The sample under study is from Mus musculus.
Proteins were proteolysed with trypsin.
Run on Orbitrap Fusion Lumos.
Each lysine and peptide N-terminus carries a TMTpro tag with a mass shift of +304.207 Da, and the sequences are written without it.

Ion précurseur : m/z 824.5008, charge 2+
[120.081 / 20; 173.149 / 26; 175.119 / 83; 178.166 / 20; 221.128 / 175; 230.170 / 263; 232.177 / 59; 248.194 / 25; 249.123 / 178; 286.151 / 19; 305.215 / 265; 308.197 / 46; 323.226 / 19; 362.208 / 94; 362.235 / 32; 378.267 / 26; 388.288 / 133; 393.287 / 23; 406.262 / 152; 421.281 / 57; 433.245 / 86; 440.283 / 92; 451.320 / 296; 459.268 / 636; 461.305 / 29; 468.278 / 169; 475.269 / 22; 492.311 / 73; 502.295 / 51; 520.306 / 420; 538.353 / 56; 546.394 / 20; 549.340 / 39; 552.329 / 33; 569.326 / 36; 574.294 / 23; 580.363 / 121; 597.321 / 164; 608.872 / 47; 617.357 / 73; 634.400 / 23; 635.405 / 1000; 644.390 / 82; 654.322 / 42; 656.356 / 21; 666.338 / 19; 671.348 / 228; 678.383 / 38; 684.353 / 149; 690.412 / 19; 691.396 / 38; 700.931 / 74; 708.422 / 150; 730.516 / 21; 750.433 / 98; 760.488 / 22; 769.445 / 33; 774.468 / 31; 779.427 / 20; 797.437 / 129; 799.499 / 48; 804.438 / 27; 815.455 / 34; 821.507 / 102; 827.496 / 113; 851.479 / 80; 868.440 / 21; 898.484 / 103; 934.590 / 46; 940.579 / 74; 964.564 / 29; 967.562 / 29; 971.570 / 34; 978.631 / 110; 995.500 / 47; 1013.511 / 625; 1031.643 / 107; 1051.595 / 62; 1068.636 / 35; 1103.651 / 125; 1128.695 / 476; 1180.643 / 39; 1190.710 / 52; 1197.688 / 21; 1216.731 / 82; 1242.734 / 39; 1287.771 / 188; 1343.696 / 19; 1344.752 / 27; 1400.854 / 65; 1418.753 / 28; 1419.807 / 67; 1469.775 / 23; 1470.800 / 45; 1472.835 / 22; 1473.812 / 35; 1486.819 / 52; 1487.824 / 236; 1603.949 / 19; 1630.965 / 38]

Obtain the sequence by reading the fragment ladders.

Converting the precursor at m/z 824.5008 (2+) to neutral mass gives 1646.987 Da.

y ladder from the C-terminus, baseline water + proton = 19.018:
y1 451.320: +432.302 = K(+304.21)
y2 580.363: +129.043 = E
y3 708.422: +128.059 = Q
y4 821.507: +113.085 = L/I
y5 934.590: +113.083 = L/I
y6 1031.643: +97.053 = P
y7 1128.695: +97.052 = P
y8 1242.734: +114.039 = N
Gap from the last y ion to MH+: 405.26 = T with the terminal +304.21

The b ladder begins at 1.007 (a proton) and is read from the N-terminus:
b1 406.262: +405.255 = T with the terminal +304.21
b2 520.306: +114.044 = N
b3 617.357: +97.051 = P
b5 827.496: +210.139 = a gap that may be L/I + P (this step gives no order)
b6 940.579: +113.083 = L/I
b7 1068.636: +128.057 = Q
b8 1197.688: +129.052 = E
Remaining mass between the last b ion and MH+ - H2O: 432.30 = K(+304.21)

The matched sequence, TNPPLIQEK, has a theoretical mass of 1646.985 Da. The mass differences alone cannot distinguish L from I.

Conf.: almost certain
Fragment assignments: 451.320 = y(1), 580.363 = y(2), 708.422 = y(3), 821.507 = y(4), 934.590 = y(5), 1031.643 = y(6), 1128.695 = y(7), 1242.734 = y(8), 406.262 = b(1), 520.306 = b(2), 617.357 = b(3), 827.496 = b(5), 940.579 = b(6), 1068.636 = b(7), 1197.688 = b(8), 690.412 = y(3)-18, 691.396 = y(3)-17, 502.295 = b(2)-18, 378.267 = a(1), 492.311 = a(2), 799.499 = a(5), 308.197 = int(PPL), 421.281 = int(PPLI), 549.340 = int(PPLIQ), 678.383 = int(PPLIQE), 305.215 = whole tag